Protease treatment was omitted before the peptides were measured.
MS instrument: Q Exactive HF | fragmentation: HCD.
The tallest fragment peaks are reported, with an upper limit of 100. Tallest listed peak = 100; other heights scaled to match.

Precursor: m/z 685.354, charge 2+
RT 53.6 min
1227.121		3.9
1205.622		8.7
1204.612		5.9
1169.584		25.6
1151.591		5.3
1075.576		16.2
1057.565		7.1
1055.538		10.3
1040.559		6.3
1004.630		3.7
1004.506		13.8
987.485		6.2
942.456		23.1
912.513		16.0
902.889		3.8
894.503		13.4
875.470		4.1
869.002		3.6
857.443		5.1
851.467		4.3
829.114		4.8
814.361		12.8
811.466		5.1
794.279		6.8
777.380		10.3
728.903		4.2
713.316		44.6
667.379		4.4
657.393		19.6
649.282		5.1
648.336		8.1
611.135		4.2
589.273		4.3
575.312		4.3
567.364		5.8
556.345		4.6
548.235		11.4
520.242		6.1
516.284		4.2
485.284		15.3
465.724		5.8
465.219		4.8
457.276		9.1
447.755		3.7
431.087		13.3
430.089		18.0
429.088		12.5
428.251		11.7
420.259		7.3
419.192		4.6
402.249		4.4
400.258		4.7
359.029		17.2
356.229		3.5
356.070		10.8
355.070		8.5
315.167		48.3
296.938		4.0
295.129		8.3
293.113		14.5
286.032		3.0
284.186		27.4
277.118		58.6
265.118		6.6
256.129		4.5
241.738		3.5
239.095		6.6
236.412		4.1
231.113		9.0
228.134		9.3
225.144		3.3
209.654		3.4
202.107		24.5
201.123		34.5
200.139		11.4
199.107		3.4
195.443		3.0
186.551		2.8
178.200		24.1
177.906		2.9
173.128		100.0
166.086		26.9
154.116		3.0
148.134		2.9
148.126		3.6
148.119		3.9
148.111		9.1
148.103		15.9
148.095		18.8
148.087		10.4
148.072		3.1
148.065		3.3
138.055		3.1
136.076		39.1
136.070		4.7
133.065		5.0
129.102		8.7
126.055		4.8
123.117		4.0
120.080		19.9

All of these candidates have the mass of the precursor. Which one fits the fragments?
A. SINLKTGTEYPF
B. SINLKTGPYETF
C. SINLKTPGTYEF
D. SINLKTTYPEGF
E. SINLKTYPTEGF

SINLKTPGTYEF, candidate C.

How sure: high, 99%
Marked peaks:
173.128	a2
277.118	y2-H2O
315.167	b3
713.316	y6
136.076	immonium Y
201.123	b2
166.086	y1
1169.584	y10
942.456	y8
120.080	immonium F
657.393	b6
1075.576	b10
912.513	b9
293.113	int(YE)
894.503	b9-H2O
814.361	y7
428.251	b4
548.235	int(PGTYE)
200.139	int(IN-CO)
1055.538	y9
228.134	int(IN)
457.276	int(NLKT)
1205.622	b11 isotope
295.129	y2
1057.565	b10-H2O
265.118	int(TY)
1204.612	b11
811.466	b8
400.258	a4
419.192	int(PGTY)
556.345	b5
256.129	int(TPG)
447.755	b9-H2O(2+)
356.229	int(NLK)
199.107	int(TP)